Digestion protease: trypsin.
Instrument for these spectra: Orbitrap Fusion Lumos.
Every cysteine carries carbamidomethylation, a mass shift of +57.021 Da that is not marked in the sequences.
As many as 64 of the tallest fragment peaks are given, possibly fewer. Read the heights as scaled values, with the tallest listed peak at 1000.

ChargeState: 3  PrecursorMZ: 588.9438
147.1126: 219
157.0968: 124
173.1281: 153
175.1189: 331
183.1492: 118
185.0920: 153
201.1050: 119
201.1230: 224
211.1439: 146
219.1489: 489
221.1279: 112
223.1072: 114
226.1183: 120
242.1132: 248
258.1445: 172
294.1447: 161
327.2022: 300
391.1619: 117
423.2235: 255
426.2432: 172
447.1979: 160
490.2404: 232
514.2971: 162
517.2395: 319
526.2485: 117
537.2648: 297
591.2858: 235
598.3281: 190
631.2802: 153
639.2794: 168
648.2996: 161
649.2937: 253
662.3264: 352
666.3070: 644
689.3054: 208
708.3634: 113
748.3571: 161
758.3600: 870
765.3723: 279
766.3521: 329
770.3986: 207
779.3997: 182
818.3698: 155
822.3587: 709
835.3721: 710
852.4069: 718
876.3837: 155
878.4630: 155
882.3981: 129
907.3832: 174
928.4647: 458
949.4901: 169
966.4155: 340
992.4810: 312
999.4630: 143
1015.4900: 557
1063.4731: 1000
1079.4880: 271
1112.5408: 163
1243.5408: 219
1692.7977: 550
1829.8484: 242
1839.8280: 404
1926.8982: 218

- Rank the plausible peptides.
  FVM(+15.99)KDEFSVENFEK
P(correct): 0.99

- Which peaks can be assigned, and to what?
  147.1126 = y(1)+ | 423.2235 = y(3)+ | 537.2648 = y(4)+ | 666.3070 = y(5)+ | 765.3723 = y(6)+ | 852.4069 = y(7)+ | 999.4630 = y(8)+ | 1243.5408 = y(10)+ | 766.3521 = b(6)+ | 258.1445 = y(2)-H2O+ | 648.2996 = y(5)-H2O+ | 748.3571 = y(6)-NH3+ | 835.3721 = y(7)-NH3+ | 219.1489 = a(2)+ | 391.1619 = internal M(+15.99)KD